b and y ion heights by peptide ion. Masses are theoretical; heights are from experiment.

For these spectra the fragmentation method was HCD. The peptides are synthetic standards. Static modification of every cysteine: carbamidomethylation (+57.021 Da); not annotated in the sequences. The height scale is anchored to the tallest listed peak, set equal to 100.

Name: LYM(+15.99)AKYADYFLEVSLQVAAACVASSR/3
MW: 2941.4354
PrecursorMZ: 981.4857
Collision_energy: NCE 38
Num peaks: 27
175.119 54 y1
262.151 10 y2
277.155 16 b2
349.183 20 y3
420.220 20 y4
424.190 12 b3
486.728 4 b8^2
495.227 8 b4
519.289 15 y5
568.260 12 b9^2
641.794 8 b10^2
679.319 34 y6
750.356 41 y7
762.858 4 b12^2
774.396 4 y15^2
786.385 12 b6
821.393 61 y8
857.423 10 b7
892.431 100 y9
972.450 21 b8
991.499 52 y10
1119.557 41 y11
1135.513 18 b9
1232.642 12 y12
1282.581 24 b10
1319.674 16 y13
1418.742 6 y14

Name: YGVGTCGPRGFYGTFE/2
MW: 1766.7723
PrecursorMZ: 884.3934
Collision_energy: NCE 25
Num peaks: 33
148.060 11 y1
221.092 28 b2
295.129 100 y2
320.160 15 b3
377.182 8 b4
396.177 14 y3
453.198 21 y4
478.230 7 b5
576.766 3 b11^2
616.261 25 y5
638.260 6 b6
645.782 2 y11^2
658.298 7 b12^2
686.809 6 b13^2
695.282 2 b7
696.306 3 y12^2
724.817 14 y13^2
737.333 38 b14^2
774.351 18 y14^2
802.862 26 y15^2
810.867 24 b15^2
820.351 3 y7
948.436 7 b9
1005.457 4 b10
1073.505 11 y9
1130.526 26 y10
1152.526 27 b11
1290.557 20 y11
1315.589 30 b12
1372.610 10 b13
1391.605 6 y12
1448.626 19 y13
1473.658 21 b14

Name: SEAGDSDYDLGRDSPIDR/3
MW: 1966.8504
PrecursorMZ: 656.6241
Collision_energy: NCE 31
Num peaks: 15
175.119 12 y1
217.082 51 b2
288.119 8 b3
458.236 2 y8^2
460.167 1 b5
500.283 1 y4
514.778 18 y9^2
572.291 5 y10^2
587.315 9 y5
653.823 21 y11^2
711.336 9 y12^2
754.852 28 y13^2
812.366 15 y14^2
840.877 55 y15^2
876.395 100 y16^2

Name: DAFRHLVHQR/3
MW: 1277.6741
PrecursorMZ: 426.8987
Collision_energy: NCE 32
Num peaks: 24
175.119 24 y1
187.071 5 b2
220.622 39 y3^2
245.624 1 b4^2
270.156 10 y4^2
303.178 25 y2
314.154 25 b5^2
326.698 4 y5^2
370.696 13 b6^2
395.228 8 y6^2
420.230 3 b7^2
440.236 100 y3
473.278 9 y7^2
488.759 2 b8^2
490.241 27 b4
539.305 62 y4
546.812 45 y8^2
552.789 1 b9^2
582.331 11 y9^2
627.300 76 b5
652.389 14 y5
740.384 17 b6
789.448 6 y6
839.452 10 b7

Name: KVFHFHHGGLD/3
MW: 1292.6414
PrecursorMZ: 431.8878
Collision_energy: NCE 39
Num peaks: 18
134.045 100 y1
228.171 5 b2
247.129 19 y2
256.653 1 b4^2
361.172 3 y4
375.239 5 b3
398.716 8 b6^2
460.212 14 y8^2
495.756 4 b8^2
498.231 17 y5
512.298 9 b4
524.267 4 b9^2
533.746 1 y9^2
635.290 6 y6
659.366 4 b5
782.358 5 y7
796.425 7 b6
919.417 7 y8

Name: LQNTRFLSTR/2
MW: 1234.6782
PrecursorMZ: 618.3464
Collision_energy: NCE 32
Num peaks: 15
175.119 100 y1
242.150 60 b2
276.167 11 y2
356.193 8 b3
363.199 22 y3
440.754 14 y7^2
476.283 16 y4
497.775 16 y8^2
561.804 17 y9^2
613.342 21 b5
623.351 45 y5
760.410 6 b6
873.494 23 b7
960.526 22 b8
1061.574 27 b9

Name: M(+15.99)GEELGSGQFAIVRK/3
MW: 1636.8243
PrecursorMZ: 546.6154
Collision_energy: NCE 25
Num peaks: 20
147.113 6 y1
205.064 22 b2
293.705 4 y5^2
303.214 3 y2
334.107 21 b3
367.240 10 y6^2
402.282 8 y3
459.780 9 y8^2
463.149 10 b4
503.296 11 y9^2
515.366 13 y4
531.806 100 y10^2
576.233 7 b5
586.404 18 y5
588.348 46 y11^2
652.870 58 y12^2
717.391 26 y13^2
733.472 14 y6
745.902 39 y14^2
905.367 7 b9

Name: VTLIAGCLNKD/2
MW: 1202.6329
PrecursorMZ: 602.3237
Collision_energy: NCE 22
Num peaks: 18
134.045 9 y1
201.123 25 b2
262.140 10 y2
314.207 21 b3
376.183 7 y3
427.292 26 b4
489.267 3 y4
498.329 21 b5
502.266 22 y9^2
535.805 12 b10^2
649.297 5 y5
706.319 61 y6
777.356 100 y7
828.465 4 b8
890.440 46 y8
942.508 7 b9
1003.524 44 y9
1104.572 11 y10

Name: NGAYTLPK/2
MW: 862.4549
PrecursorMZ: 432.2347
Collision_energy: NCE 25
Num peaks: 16
147.113 10 y1
172.072 33 b2
243.109 29 b3
244.166 83 y2
311.184 17 y5^2
346.703 1 y6^2
357.250 26 y3
375.213 1 y7^2
406.172 1 b4
458.297 39 y4
507.220 1 b5
620.304 1 b6
621.361 100 y5
692.398 30 y6
717.357 1 b7
749.419 42 y7